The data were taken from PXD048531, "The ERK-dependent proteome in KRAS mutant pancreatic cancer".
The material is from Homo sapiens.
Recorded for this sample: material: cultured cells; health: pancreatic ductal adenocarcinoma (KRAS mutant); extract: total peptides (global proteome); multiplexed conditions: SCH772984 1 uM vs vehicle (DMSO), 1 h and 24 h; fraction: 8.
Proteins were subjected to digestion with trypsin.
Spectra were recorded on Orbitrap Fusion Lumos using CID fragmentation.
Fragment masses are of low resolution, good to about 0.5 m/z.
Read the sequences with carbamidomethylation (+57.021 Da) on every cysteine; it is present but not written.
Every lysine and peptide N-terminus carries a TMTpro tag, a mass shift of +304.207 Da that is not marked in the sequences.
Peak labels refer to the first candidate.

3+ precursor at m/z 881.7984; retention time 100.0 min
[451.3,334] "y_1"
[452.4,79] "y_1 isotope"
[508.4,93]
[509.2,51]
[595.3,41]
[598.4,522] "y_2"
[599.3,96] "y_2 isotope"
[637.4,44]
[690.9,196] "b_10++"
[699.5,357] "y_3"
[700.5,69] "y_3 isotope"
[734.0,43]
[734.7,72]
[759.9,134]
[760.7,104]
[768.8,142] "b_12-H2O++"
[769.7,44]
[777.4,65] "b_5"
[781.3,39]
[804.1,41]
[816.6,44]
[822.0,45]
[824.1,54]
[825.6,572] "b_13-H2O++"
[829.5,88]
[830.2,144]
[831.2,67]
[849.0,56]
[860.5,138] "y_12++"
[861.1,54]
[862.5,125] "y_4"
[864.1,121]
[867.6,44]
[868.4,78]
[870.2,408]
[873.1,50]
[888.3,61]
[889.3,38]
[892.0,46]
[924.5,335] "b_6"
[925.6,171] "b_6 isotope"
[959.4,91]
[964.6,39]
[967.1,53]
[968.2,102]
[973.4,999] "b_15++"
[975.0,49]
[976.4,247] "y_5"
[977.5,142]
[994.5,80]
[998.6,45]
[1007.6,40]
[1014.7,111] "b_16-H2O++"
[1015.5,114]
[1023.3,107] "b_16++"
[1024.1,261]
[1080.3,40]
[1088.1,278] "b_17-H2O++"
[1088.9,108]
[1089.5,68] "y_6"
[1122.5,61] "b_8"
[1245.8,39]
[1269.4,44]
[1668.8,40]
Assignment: NLSASFPTEESSINYTFK - 0.99
Modifications: only the fixed ones
Calculated mass: 2642.3725 Da
Precursor error: +0.3 ppm
Intensity explained: 60%
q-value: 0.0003
Precursor neutral mass: 2642.373 Da